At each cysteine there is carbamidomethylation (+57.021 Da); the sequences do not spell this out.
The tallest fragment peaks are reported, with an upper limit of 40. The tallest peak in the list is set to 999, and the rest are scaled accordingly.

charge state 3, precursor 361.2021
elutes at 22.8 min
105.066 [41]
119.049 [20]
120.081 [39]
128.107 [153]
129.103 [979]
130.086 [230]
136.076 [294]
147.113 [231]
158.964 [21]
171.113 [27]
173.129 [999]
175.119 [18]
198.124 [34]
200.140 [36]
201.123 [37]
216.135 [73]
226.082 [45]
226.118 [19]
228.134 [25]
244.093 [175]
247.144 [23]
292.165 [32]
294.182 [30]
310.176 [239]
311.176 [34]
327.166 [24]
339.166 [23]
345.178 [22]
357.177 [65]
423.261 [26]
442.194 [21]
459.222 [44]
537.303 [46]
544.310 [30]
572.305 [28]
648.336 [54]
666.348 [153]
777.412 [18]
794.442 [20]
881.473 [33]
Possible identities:
  SISKENIYK: 99%
Precursor mass error: +2.7 ppm
Bond coverage: 7 of 8
Protein: Xanthine permease (HMPREF9195_00174, A0AA87NTC7)
Residues the ladder does not order: S1-I2
Peak labels: 129.103: y1-H2O; 130.086: y1-NH3; 136.076: Y immonium; 147.113: y1; 173.129: a2; 198.124: int SK-H2O; 200.140: int NI-CO; 201.123: b2; 216.135: int SK; 226.082: int EN-H2O; 228.134: int NI; 244.093: int EN; 292.165: y2-H2O; 310.176: y2; 327.166: int SKE-H2O; 339.166: int ENI-H2O; 345.178: int SKE; 357.177: int ENI; 423.261: y3; 459.222: int SKEN; 537.303: y4; 648.336: y5-H2O; 666.348: y5; 777.412: y6-NH3; 794.442: y6; 881.473: y7

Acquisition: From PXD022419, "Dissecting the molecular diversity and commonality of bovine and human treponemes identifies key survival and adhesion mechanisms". Conditions of this sample: material: cell pellet. For digestion, trypsin was used. Tandem mass spectra were obtained on Q Exactive.